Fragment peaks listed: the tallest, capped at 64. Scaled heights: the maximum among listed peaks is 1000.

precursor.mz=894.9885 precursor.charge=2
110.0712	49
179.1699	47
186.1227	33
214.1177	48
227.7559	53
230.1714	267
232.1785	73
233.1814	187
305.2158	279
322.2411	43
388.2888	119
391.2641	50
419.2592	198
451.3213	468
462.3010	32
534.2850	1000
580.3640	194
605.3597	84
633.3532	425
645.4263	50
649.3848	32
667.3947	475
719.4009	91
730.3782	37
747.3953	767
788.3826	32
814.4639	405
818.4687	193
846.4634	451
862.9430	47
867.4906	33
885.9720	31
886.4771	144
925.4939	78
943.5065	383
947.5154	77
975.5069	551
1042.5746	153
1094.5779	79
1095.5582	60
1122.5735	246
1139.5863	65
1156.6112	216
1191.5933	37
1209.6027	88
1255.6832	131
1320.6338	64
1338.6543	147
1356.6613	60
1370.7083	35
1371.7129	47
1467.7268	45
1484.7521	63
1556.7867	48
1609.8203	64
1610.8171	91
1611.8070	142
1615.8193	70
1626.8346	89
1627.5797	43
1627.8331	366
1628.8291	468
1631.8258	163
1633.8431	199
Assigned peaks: 451.3213 is y1+ | 580.3640 is y2+ | 667.3947 is y3+ | 814.4639 is y4+ | 943.5065 is y5+ | 1042.5746 is y6+ | 1156.6112 is y7+ | 1255.6832 is y8+ | 1370.7083 is y9+ | 419.2592 is b1+ | 534.2850 is b2+ | 633.3532 is b3+ | 747.3953 is b4+ | 846.4634 is b5+ | 975.5069 is b6+ | 1122.5735 is b7+ | 1209.6027 is b8+ | 1338.6543 is b9+ | 649.3848 is y3-H2O+ | 925.4939 is y5-H2O+ | 1139.5863 is y7-NH3+ | 1191.5933 is b8-H2O+ | 1320.6338 is b9-H2O+ | 391.2641 is a1+ | 605.3597 is a3+ | 719.4009 is a4+ | 818.4687 is a5+ | 947.5154 is a6+ | 1094.5779 is a7+ | 885.9720 is p-H2O++ | 886.4771 is p-NH3++ | 186.1227 is internal-VN-CO | 214.1177 is internal-VN | 305.2158 is tag ion | 1371.7129 is y9+ isotope
Proposed sequence: [+304.2071]-NDVNVEFSEK[+304.2071]
Chance of being right: 0.99
Precursor error: +4.1 ppm
Matched intensity: 72%
Taxon: Homo sapiens
Neutral mass: 1787.962 Da

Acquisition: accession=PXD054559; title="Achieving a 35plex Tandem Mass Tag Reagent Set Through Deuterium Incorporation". Organism: Homo sapiens. Sample conditions: material: cells. The proteins were cleaved with trypsin. Fragmentation used: HCD.